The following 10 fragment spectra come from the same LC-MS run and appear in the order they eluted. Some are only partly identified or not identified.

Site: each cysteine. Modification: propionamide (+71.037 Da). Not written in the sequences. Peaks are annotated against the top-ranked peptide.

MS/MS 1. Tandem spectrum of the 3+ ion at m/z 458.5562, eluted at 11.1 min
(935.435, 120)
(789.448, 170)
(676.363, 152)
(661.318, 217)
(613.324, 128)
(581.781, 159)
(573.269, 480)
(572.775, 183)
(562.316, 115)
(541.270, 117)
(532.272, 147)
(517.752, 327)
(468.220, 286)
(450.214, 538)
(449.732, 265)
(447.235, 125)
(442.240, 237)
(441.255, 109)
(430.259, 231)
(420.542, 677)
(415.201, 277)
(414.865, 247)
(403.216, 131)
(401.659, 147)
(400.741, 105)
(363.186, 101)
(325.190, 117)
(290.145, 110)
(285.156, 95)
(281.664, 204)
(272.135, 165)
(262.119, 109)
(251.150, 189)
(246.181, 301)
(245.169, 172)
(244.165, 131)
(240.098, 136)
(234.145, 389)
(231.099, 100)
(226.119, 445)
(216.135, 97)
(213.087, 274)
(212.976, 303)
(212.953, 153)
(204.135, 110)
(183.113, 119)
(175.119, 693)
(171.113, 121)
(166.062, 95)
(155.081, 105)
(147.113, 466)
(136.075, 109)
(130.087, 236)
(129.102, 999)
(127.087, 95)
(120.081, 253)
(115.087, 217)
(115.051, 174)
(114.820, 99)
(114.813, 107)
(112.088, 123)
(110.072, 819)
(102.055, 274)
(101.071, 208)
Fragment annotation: 147.11 y1 +K; 234.15 y2 +S; 363.19 y3 +E; 562.32 y5 +AK; 281.66 y5(2+); 935.44 y8 +DEE; 468.22 y8(2+); 517.75 y9(2+) +V; 581.78 y10(2+) +Q; 420.54 y11(3+) +P; 115.05 b2 +GG; 129.10 y1-18; 130.09 y1-17; 216.14 y2-18; 572.78 y10-18(2+); 573.27 y10-17(2+); 101.07 immonium Q; 102.06 immonium E
Peptide call: GGPQVDEEAKESK, 99%
Molecular formula: C56H92N16O24
Theoretical neutral mass: 1372.6470 Da
Precursor error: -0.2 ppm
Explained intensity: 37%
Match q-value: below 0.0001

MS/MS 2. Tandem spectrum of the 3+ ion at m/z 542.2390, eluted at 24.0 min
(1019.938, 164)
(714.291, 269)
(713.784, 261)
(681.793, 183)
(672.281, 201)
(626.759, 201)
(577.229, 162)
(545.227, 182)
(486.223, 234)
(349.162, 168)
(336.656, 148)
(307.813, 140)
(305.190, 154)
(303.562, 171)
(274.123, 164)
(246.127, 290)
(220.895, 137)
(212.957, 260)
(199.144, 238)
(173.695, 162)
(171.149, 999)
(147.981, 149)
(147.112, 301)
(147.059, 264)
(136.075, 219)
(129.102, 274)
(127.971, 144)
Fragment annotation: 349.16 y2 +CR; 486.22 y3 +H; 672.28 y5 +AD; 577.23 y9(2+); 626.76 y10(2+) +V; 713.78 y11(2+) +C; 199.14 b2 +VV; 545.23 y9-64(2+); 171.15 a2; 246.13 int. VC-28; 274.12 int. VC; 136.08 immonium Y; 714.29 y11(2+) 13C
Peptide call: VVCVGM(+15.99)NYADHCR, 99%
Molecular formula: C66H105N21O21S3
Theoretical neutral mass: 1623.6956 Da
Precursor error: -0.3 ppm
Explained intensity: 58%
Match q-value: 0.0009

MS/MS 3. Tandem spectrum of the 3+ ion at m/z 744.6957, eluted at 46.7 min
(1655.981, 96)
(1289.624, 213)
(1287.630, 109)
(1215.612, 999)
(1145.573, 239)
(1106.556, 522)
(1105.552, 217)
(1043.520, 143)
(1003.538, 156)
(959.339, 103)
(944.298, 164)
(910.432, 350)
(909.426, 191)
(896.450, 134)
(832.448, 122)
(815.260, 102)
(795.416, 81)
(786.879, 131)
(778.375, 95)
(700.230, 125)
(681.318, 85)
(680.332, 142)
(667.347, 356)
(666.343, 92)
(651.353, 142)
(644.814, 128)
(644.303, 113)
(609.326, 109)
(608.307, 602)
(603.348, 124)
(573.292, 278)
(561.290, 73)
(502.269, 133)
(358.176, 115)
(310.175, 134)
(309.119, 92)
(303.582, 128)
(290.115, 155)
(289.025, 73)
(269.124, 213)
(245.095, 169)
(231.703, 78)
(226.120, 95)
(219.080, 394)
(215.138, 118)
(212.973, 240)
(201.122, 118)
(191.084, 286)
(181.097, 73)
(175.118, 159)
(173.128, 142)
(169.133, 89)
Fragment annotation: 175.12 y1 +R; 609.33 y5; 1003.54 y9; 502.27 y9(2+); 1215.61 y11 +PD; 608.31 y11(2+); 786.88 y15(2+); 219.08 b2 +M(+15.99)A; 290.12 b3 +A; 778.38 y15-17(2+); 191.08 a2
Peptide call: M(+15.99)AAQELSNGVPDSGHLYASIR, 90%
Molecular formula: C94H150N28O33S
Theoretical neutral mass: 2231.0641 Da
Precursor error: +0.5 ppm
Explained intensity: 34%
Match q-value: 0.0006

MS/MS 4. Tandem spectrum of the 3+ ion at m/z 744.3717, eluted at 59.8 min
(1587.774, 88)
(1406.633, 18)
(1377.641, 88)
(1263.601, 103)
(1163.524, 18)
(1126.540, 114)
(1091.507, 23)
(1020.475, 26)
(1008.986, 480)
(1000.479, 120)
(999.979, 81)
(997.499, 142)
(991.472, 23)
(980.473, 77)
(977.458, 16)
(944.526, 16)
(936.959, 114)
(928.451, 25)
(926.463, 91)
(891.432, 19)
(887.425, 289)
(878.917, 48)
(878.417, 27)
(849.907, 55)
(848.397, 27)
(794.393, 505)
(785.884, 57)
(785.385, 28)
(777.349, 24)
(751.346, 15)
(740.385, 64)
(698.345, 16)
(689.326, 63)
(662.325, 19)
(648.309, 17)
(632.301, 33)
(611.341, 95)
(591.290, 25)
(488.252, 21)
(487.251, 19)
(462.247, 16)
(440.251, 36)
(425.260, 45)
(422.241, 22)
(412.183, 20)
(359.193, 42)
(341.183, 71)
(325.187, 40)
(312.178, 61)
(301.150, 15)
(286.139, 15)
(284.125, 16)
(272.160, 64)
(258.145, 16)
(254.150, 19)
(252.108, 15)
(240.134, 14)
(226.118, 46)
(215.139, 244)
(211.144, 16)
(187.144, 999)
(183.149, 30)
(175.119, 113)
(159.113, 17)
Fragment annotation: 175.12 y1 +R; 312.18 y2 +H; 425.26 y3 +L; 611.34 y4 +W; 740.39 y5 +E; 926.46 y6 +W; 997.50 y7 +A; 1126.54 y8 +E; 1263.60 y9 +H; 632.30 y9(2+); 1377.64 y10 +N; 689.33 y10(2+); 1587.77 y12 +PI; 794.39 y12(2+); 887.43 y14(2+) +GE; 936.96 y15(2+) +V; 980.47 y16(2+) +S; 1008.99 y17(2+) +G; 215.14 b2 +TL; 272.16 b3 +G; 359.19 b4 +S; 785.39 y12-18(2+); 785.88 y12-17(2+); 849.91 y13-18(2+); 878.42 y14-18(2+); 878.92 y14-17(2+); 928.45 y15-17(2+); 999.98 y17-18(2+); 1000.48 y17-17(2+); 254.15 b3-18; 341.18 b4-18; 440.25 b5-18; 1020.48 b18-17(2+); 187.14 a2; 183.15 int. PI-28; 211.14 int. PI; 240.13 int. LGS-18; 252.11 int. NH; 258.15 int. LGS; 284.13 int. GEP; 286.14 int. VGE; 301.15 int. GSVG; 325.19 int. PIN; 462.25 int. PINH; 591.29 int. PINHE; 662.33 int. PINHEA
Peptide call: TLGSVGEPINHEAWEWLHR, 99%
Molecular formula: C101H147N29O29
Theoretical neutral mass: 2230.0919 Da
Precursor error: +0.6 ppm
Explained intensity: 93%
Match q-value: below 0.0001

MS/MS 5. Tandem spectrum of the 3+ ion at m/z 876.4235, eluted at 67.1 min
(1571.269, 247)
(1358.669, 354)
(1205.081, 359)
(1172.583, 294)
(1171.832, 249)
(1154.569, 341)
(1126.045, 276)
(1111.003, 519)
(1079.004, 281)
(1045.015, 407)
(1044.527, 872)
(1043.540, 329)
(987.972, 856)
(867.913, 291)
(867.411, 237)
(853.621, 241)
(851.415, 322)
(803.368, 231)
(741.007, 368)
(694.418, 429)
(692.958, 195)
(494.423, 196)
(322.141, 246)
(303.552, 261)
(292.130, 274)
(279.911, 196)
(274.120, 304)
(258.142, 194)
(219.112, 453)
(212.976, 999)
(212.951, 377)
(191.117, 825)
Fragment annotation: 694.42 y6; 1043.54 y9 +AYD; 1172.58 y10 +E; 1358.67 y11 +W; 851.42 y14(2+) +QSK; 987.97 y17(2+) +GTD; 1044.53 y18(2+) +L; 1126.05 y19(2+) +Y; 1154.57 y20(2+) +G; 1205.08 y21(2+) +T; 219.11 b2 +AF; 191.12 a2; 322.14 int. TGY
Peptide call: AFTGYLGTDQSKWEAYDATYLVK, 90%
Molecular formula: C122H175N27O38
Theoretical neutral mass: 2626.2591 Da
Precursor error: -4.0 ppm
Explained intensity: 50%
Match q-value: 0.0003

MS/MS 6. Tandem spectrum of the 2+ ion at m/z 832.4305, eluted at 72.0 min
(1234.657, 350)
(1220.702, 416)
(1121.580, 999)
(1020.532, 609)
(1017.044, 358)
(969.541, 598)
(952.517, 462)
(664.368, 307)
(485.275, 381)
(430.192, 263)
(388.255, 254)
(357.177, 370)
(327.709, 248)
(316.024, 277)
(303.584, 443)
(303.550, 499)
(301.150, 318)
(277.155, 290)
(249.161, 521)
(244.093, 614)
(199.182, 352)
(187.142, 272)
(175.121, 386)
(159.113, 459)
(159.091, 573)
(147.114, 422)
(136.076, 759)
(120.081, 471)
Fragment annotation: 147.11 y1 +K; 388.26 y4 +GAL; 664.37 y6 +FE; 1020.53 y9 +DQI; 1121.58 y10 +T; 1234.66 y11 +L; 301.15 b3 +SVN; 430.19 b4 +E; 159.11 a2; 357.18 int. NEL; 120.08 immonium F
Peptide call: SVNELTDQIFEGALK, 99%
Molecular formula: C73H118N18O26
Theoretical neutral mass: 1662.8465 Da
Precursor error: -0.0 ppm
Explained intensity: 39%
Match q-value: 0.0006

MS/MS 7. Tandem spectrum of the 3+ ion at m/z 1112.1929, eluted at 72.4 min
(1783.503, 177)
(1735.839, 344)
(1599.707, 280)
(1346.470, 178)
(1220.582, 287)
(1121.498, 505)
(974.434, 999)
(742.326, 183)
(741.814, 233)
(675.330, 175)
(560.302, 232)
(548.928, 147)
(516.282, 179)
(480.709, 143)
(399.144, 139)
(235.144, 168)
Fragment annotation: 560.30 y5; 675.33 y6 +D; 974.43 y9 +PSD; 1121.50 y10 +F; 1220.58 y11 +V; 1735.84 y16; 1599.71 b16; 741.81 b15-18(2+); 742.33 b15-17(2+); 235.14 a2; 516.28 int. PISFA
Peptide call: YVGGSNDKGLGM(+15.99)GM(+15.99)TVPISFAVFPSDDGDLQK, 60%; alternatively something unlisted, 40%

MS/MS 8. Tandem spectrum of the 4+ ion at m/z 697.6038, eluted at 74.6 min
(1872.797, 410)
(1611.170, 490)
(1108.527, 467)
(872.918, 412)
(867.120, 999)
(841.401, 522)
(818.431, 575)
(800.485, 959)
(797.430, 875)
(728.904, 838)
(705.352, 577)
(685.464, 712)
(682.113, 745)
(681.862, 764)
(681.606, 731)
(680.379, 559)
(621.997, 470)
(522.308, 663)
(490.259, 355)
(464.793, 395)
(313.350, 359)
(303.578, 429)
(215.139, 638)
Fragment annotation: 685.46 y6; 800.49 y7 +D; 464.79 y8(2+) +K; 522.31 y9(2+) +D; 728.90 y13(2+); 797.43 y14(2+) +H; 872.92 b15(2+); 1108.53 b19(2+); 681.61 prec-64(4+); 681.86 prec-64(4+) 13C; 682.11 prec-64(4+) 13C2
Peptide call: (+42.01)-M(+15.99)DSGRDFLTLHGLQDDKDLQALLK, 90%
Molecular formula: C120H195N33O41S
Theoretical neutral mass: 2786.3909 Da
Precursor error: -1.7 ppm
Explained intensity: 54%
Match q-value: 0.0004

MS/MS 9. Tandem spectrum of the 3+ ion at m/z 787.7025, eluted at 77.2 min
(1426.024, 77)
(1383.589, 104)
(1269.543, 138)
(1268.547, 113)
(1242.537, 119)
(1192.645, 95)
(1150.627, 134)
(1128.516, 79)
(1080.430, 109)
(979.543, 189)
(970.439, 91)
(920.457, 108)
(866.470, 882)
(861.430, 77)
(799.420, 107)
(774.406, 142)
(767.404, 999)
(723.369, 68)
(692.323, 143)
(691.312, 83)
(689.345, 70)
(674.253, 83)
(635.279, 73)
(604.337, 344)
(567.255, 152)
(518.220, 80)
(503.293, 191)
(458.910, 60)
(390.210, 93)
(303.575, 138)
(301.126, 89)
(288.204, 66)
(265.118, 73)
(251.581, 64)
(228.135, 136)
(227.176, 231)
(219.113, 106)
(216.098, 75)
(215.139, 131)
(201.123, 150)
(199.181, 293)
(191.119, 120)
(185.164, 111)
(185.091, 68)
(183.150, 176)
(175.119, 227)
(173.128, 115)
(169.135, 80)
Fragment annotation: 175.12 y1 +R; 390.21 y3 +TN; 503.29 y4 +L; 604.34 y5 +T; 767.40 y6 +Y; 866.47 y7 +V; 979.54 y8 +I; 1150.63 y10 +GN; 1080.43 b8; 689.35 y12-18(2+); 518.22 b4-18; 265.12 a2; 215.14 int. TL; 216.10 int. TN; 228.14 int. NI
Peptide call: EYKDEDWNMGNIVYTLTNR, 99%
Molecular formula: C103H153N27O35S
Theoretical neutral mass: 2360.0743 Da
Precursor error: +4.8 ppm
Explained intensity: 50%
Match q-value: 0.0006

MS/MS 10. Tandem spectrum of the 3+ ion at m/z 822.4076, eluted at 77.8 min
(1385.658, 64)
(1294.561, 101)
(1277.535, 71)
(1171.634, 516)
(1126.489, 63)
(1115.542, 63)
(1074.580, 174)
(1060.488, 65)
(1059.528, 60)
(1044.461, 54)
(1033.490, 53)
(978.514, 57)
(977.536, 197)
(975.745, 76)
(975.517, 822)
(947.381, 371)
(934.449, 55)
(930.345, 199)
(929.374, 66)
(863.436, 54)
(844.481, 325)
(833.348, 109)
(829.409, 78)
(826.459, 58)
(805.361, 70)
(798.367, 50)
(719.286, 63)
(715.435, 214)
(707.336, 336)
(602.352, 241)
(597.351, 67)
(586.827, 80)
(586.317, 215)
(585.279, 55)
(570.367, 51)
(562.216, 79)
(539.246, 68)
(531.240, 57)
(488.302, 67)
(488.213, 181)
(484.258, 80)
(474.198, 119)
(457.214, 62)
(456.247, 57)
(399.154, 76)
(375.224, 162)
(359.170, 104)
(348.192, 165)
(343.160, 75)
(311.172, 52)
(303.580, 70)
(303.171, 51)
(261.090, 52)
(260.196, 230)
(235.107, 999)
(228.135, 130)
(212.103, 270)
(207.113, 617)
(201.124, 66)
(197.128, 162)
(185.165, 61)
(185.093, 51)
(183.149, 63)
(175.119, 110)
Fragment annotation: 260.20 y2 +LK; 375.22 y3 +D; 488.30 y4 +L; 602.35 y5 +N; 715.44 y6 +I; 844.48 y7 +E; 975.52 y8 +M; 1074.58 y9 +V; 1171.63 y10 +P; 586.32 y10(2+); 1059.53 y19(2+); 235.11 b2 +AY; 348.19 b3 +I; 1294.56 b12; 826.46 y7-18; 1277.54 b12-17; 207.11 a2; 197.13 int. PV; 212.10 int. PN; 228.14 int. IN; 261.09 int. ME; 311.17 int. NPV; 343.16 int. NLD; 359.17 int. PNF; 456.25 int. INLD; 457.21 int. PVME; 488.21 int. PNFE
Peptide call: AYIPNFESGSNNPVMEINLDLK, 99%
Molecular formula: C109H169N27O36S
Theoretical neutral mass: 2464.1944 Da
Precursor error: +2.7 ppm
Explained intensity: 65%
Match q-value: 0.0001

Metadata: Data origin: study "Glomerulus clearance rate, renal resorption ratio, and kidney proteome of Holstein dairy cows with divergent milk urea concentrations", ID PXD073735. The sample is from Bos taurus. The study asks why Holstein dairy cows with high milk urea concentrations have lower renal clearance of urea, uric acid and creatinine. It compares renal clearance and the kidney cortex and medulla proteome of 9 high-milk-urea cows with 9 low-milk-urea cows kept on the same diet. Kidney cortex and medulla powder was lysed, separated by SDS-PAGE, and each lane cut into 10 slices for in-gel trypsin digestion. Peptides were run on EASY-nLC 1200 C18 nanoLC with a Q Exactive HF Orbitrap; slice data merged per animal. Recorded for this sample: strain: German Holstein; material: kidney cortex and medulla; medium: total mixed ration, 15% crude protein. Enzyme used for proteolysis: trypsin. Instrument: Q Exactive HF.